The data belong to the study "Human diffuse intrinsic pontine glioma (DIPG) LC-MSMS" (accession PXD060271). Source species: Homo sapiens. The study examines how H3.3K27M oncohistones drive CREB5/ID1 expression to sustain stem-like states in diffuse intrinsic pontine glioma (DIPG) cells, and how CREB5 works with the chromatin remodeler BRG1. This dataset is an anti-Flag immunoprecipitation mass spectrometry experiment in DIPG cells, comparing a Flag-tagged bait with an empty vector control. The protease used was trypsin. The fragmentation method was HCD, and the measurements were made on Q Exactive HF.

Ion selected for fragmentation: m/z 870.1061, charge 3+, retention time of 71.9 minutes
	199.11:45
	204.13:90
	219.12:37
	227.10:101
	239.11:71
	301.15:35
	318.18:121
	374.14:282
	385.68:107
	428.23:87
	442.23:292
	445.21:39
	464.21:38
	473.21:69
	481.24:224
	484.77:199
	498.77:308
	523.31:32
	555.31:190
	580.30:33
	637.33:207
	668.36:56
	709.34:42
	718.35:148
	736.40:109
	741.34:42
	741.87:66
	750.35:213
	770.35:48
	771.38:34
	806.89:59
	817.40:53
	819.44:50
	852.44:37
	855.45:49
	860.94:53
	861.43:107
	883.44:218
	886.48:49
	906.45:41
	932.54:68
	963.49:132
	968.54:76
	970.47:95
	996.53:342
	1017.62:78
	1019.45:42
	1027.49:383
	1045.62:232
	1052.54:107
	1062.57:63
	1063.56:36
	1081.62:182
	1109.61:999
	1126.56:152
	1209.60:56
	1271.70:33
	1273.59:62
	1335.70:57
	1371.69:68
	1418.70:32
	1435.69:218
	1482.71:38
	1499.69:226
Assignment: THLRDM(ox)IILPEMVGSM(diox)VGVYNGK
Match confidence: 60%
Alternatives: THLRDM(ox)IILPEM(diox)VGSMVGVYNGK - 30%
The peaks do not settle the modification site.
From protein: Small ribosomal subunit protein uS19 (RPS15, P62841) | Protein's organism: Homo sapiens
Identified fragments, taking the likeliest candidate: internal PE-28 at 199.11, y2 at 204.13, internal PE at 227.10, b2 at 239.11, y3-17 at 301.15, y3 at 318.18, b6^2 at 385.68, b7^2 at 442.23, y4-17 at 464.21, y4 at 481.24, b8^2 at 498.77, b9^2 at 555.31, y5 at 580.30, y6 at 637.33, b11^2 at 668.36, y7 at 736.40, y14-18^2 at 741.34, y14^2 at 750.35, y15^2 at 806.89, b15^2 at 855.45, b7 at 883.44, b8-64 at 932.54, a8 at 968.54, b8 at 996.53, b9-64 at 1045.62, a9 at 1081.62, b9 at 1109.61, y12 at 1273.59, b11 at 1335.70, y14 at 1499.69